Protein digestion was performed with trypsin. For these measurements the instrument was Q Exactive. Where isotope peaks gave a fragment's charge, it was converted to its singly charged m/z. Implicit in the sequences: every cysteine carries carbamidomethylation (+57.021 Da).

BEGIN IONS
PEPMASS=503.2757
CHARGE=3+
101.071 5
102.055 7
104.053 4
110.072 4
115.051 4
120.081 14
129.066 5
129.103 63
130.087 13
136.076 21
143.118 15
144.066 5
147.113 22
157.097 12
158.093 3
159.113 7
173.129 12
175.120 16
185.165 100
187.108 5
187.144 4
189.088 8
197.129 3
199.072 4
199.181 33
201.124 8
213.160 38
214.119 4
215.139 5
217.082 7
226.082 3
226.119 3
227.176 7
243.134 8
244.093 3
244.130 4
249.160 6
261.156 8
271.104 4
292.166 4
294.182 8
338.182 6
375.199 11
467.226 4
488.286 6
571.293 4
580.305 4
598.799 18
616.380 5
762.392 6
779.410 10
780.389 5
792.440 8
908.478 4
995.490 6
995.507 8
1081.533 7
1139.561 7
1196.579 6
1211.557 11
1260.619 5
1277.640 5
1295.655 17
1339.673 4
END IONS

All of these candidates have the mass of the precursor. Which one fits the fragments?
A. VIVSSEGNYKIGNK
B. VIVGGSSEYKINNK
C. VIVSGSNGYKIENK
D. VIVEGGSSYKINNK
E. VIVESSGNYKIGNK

B, which is VIVGGSSEYKINNK.

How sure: 99%
Assigned peaks: E immonium (102.055); int(GG) (115.051); y1-H2O (129.103); y1-NH3 (130.087); Y immonium (136.076); y1 (147.113); int(VG) (157.097); a2 (185.165); int(SE-CO) (189.088); int(SE-H2O) (199.072); b2 (213.160); int(VGG) (214.119); int(SE) (217.082); y2-NH3 (244.130); y2 (261.156); int(YK) (292.166); y3 (375.199); y4 (488.286); y11++ (598.799); y5 (616.380); y7 (908.478); y8 (995.507); y10 (1139.561); y11 (1196.579); y12-H2O (1277.640); y12 (1295.655)